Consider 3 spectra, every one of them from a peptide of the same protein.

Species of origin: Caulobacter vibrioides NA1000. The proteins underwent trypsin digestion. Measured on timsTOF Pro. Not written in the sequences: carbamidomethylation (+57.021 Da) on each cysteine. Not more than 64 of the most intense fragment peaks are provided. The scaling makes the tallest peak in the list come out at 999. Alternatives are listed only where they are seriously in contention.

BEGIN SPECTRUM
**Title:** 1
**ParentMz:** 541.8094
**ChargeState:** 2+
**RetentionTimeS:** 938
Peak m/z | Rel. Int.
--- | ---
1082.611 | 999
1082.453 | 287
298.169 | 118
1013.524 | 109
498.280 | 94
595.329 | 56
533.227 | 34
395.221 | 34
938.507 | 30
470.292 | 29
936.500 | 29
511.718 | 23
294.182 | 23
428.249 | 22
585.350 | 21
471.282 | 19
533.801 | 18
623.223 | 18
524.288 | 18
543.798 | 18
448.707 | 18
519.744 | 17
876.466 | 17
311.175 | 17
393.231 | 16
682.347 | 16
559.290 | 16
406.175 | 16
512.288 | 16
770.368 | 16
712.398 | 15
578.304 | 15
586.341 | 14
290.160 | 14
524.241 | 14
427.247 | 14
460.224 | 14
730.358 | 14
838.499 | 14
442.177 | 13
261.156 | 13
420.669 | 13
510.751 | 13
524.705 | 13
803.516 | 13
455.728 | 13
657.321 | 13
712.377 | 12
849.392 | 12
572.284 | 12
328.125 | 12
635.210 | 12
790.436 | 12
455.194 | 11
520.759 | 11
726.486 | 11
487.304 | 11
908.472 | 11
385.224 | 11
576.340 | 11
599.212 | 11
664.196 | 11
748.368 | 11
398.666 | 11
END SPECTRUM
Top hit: VRGNAPPPFK
Confidence: 98%
Identified fragments:
294.182: y2
298.169: b6^2
395.221: b8^2
427.247: b4
498.280: b5
578.304: b6-NH3
585.350: y5
595.329: b6
936.500: b9
1082.611: p

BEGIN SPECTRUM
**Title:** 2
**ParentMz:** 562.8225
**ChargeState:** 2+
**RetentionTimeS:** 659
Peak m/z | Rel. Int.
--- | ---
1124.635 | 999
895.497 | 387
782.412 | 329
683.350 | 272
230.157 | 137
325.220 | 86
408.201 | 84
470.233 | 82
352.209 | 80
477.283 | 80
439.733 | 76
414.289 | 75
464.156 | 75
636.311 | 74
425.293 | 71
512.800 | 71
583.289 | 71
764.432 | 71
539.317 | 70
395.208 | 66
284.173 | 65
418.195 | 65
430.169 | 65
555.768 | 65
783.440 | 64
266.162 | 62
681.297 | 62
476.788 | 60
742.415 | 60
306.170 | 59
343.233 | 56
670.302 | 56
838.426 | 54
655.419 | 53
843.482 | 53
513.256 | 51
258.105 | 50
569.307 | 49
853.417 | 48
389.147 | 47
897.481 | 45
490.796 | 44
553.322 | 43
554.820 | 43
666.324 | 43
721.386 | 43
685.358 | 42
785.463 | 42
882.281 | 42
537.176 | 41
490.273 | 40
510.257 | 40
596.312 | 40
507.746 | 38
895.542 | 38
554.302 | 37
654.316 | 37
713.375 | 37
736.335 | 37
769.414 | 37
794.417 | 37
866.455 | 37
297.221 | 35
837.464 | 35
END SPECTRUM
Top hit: TKIVNVGEHK
Confidence: 99%
Identified fragments:
266.162: y2-H2O
284.173: y2
325.220: b3-H2O
343.233: b3
395.208: y3-H2O
439.733: y8-NH3^2
470.233: y4
539.317: b5-NH3
554.302: p-NH3^2
569.307: y5
655.419: b6
666.324: y6-NH3
683.350: y6
782.412: y7
895.497: y8

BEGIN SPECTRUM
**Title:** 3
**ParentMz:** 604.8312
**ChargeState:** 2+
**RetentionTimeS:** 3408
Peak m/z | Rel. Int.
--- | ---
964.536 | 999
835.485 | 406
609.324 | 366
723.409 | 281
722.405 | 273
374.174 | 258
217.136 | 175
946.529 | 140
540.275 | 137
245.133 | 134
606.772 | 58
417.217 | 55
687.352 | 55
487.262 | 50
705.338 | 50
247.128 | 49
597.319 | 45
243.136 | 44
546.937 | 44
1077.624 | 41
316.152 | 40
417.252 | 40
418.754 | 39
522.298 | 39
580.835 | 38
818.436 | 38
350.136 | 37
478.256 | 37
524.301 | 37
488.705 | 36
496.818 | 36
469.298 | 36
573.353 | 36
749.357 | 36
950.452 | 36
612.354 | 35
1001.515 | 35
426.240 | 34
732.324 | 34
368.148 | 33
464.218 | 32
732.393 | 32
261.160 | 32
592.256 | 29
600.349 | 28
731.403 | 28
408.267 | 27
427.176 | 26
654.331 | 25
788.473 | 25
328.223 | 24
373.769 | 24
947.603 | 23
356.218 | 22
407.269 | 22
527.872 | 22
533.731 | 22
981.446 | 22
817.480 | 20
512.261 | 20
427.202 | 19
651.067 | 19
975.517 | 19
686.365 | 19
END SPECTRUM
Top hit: MIEILSDFLK
Confidence: 99%
Identified fragments:
217.136: a2
243.136: int IE
245.133: b2
261.160: int FL
316.152: int LSD
350.136: int SDF
356.218: int IEI
374.174: b3
407.269: y3
487.262: b4
522.298: y4
600.349: b5
609.324: y5
722.405: y6
817.480: y7-H2O
835.485: y7
946.529: y8-H2O
964.536: y8
1077.624: y9

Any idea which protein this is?
GT1-family glycosyltransferase (CCNA_00469, A0A0H3C3T2).

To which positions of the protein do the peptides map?
TKIVNVGEHK (50-59), VRGNAPPPFK (217-226), MIEILSDFLK (389-398).

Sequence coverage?
Coverage 7% (30/407 residues).